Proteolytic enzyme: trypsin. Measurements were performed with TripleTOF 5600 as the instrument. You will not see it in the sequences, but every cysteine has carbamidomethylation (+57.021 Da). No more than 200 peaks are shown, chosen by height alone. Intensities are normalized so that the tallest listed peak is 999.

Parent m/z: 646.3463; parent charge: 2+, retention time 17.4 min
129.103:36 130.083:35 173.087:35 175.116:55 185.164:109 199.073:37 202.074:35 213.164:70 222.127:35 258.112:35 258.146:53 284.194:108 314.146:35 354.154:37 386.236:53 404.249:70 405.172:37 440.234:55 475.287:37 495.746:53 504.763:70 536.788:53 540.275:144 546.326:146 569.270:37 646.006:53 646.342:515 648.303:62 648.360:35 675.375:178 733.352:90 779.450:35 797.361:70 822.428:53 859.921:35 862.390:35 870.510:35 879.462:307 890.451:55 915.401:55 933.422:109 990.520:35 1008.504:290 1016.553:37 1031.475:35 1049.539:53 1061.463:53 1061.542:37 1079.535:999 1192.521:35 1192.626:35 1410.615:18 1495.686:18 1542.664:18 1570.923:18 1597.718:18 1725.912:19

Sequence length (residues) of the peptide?
It contains 12 residues.

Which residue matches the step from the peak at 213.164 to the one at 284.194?
Delta = 71.030; match: alanine (A) (residue mass 71.037).

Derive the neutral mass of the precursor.
1290.678 Da [(m/z − 1.00728) × 2].

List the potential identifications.
#1 VIAEGFEAAKEK [99%]

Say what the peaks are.
129.103 y1-H2O+, 185.164 a2+, 213.164 b2+, 258.112 int. AEG, 258.146 y2-H2O+, 284.194 b3+, 386.236 y3-H2O+, 404.249 y3+, 440.234 y8++, 475.287 y4+, 495.746 y9-H2O++, 504.763 y9++, 540.275 y10++, 546.326 y5+, 675.375 y6+, 822.428 y7+, 879.462 y8+, 1008.504 y9+, 1016.553 b10+, 1061.542 y10-H2O+, 1079.535 y10+, 1192.626 y11+

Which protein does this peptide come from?
Chaperonin containing TCP1, subunit 6A (zeta 1) (cct6a, A0A8C1KDJ5), residues 143 to 154; number of other genes with the same peptide: 3.